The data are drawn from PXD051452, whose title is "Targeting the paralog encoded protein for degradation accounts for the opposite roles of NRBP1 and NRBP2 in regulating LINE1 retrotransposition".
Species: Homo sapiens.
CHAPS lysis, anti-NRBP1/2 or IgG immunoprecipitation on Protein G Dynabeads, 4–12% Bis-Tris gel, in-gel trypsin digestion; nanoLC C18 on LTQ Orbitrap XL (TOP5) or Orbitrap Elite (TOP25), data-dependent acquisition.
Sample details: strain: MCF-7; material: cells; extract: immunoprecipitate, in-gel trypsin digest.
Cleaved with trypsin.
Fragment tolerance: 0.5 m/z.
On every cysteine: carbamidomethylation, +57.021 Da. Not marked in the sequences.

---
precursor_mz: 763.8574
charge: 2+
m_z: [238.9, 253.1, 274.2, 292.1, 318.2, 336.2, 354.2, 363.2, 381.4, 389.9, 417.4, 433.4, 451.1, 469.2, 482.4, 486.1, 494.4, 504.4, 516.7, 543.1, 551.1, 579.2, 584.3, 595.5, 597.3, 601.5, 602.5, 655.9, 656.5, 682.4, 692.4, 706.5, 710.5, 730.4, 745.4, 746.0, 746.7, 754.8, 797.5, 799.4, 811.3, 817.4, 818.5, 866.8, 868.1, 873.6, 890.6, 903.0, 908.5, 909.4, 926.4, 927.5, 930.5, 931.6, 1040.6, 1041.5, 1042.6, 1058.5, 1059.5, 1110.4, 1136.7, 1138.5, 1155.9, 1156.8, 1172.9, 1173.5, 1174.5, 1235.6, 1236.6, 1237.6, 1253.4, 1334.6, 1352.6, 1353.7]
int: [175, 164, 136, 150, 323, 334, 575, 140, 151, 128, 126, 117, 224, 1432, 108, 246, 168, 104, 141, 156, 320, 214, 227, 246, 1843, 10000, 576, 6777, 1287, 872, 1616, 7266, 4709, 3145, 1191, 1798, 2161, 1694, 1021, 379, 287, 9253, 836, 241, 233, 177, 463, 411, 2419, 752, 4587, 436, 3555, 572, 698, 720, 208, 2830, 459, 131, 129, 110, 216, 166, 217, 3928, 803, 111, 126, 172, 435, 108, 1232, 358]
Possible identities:
1. DTHDQLSEPSE(+14.02)VR: good
PTMs: methylation on E11
Theoretical neutral mass: 1525.7009 Da
Precursor error: -0.4 ppm
Explained intensity: 85%
Source protein: Plectin (PLEC, Q15149)
Order not shown by the fragments: P9-E11
Peaks accounted for:
m/z 601.5: y5
m/z 817.4: y7
m/z 706.5: y12^2+
m/z 655.9: y11^2+
m/z 710.5: b6
m/z 926.4: b8
m/z 1173.5: y10
m/z 930.5: y8
m/z 730.4: y6
m/z 1058.5: y9
m/z 908.5: b8-18
m/z 597.3: b5
m/z 754.8: precursor-18^2+
m/z 692.4: b6-18
m/z 469.2: b4
m/z 1352.6: b12
m/z 797.5: b7
m/z 682.4: a6
m/z 818.5: y7 isotope
m/z 1174.5: y10 isotope
m/z 1041.5: y9-17
m/z 1040.6: y9-18
m/z 602.5: y5 isotope
m/z 354.2: b3
m/z 931.6: y8 isotope
m/z 1059.5: y9 isotope
m/z 927.5: b8 isotope
m/z 1253.4: b11
m/z 799.4: y7-18
m/z 1353.7: b12 isotope
m/z 336.2: b3-18
m/z 584.3: y5-17
m/z 451.1: b4-18
m/z 579.2: b5-18
m/z 1042.6: y9-17 isotope
m/z 274.2: y2
m/z 1235.6: b11-18
m/z 1334.6: b12-18